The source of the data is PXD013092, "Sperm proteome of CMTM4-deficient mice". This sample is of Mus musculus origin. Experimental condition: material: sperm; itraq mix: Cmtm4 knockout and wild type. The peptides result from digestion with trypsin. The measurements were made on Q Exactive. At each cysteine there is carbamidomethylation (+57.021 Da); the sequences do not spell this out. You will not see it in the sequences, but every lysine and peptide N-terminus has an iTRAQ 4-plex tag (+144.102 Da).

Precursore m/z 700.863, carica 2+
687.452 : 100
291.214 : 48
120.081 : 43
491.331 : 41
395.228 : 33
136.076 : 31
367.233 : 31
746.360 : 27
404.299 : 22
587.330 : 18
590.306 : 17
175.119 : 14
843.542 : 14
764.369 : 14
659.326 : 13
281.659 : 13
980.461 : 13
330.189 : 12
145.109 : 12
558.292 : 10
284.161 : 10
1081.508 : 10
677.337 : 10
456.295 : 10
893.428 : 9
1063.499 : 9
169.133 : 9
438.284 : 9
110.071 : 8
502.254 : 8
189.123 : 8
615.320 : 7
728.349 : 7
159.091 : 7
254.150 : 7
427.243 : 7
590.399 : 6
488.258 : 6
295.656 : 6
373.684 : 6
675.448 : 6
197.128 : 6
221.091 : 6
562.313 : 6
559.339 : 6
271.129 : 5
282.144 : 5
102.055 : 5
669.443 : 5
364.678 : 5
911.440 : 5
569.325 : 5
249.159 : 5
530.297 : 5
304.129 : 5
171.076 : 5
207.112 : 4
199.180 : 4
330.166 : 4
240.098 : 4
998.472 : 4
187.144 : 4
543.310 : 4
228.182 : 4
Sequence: ANPYSSFSTLLG [99%]
PTMs: only the fixed ones
Elemental formula: C61[13C]3H97N14[15N]O20
Monoisotopic mass: 1399.7105 Da
Matched intensity: 30%
Cleavage: one end was not made by the enzyme
Interpreted peaks:
Imm-F 120.08
Imm-Y 136.08
b6-18 746.36
b4 590.31
b6 764.37
b5-18 659.33
b8-18 980.46
b2 330.19
cleaved tag 145.11
b9-18 1081.51
b5 677.34
b7-18 893.43
y2 189.12
b3 427.24
a4 562.31
b7 911.44
b8 998.47